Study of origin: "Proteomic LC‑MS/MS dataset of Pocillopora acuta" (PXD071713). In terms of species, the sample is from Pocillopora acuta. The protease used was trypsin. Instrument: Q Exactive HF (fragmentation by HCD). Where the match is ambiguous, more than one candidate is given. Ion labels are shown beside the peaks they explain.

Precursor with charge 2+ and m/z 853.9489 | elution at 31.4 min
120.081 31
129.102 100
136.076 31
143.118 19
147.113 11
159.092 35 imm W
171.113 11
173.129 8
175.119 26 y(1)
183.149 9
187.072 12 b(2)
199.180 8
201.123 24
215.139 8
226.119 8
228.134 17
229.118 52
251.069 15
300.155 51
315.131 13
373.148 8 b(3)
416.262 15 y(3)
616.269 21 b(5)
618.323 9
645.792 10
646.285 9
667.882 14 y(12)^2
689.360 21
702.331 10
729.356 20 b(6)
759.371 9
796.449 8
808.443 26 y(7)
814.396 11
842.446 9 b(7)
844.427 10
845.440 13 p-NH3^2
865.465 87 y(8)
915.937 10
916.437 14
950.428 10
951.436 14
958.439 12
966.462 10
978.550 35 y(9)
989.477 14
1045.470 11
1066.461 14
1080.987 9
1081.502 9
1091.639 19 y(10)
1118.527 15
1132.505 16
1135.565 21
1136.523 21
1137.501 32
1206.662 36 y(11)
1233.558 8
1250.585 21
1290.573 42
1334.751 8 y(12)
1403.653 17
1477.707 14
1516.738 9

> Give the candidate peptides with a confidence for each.
DAWKDLIGPHASLQR (confident)
Apparently also in the isolation window: LDAVDNTGEQLIGDEHYASDQIR, charge 3, m/z 853.74; its peaks: 229.118 b(2) | 300.155 b(3) | 618.323 y(5) | 689.360 y(6) | 989.477 y(8) | 1118.527 y(9) | 1233.558 y(10) | 1290.573 y(11) | 1403.653 y(12) | 1516.738 y(13)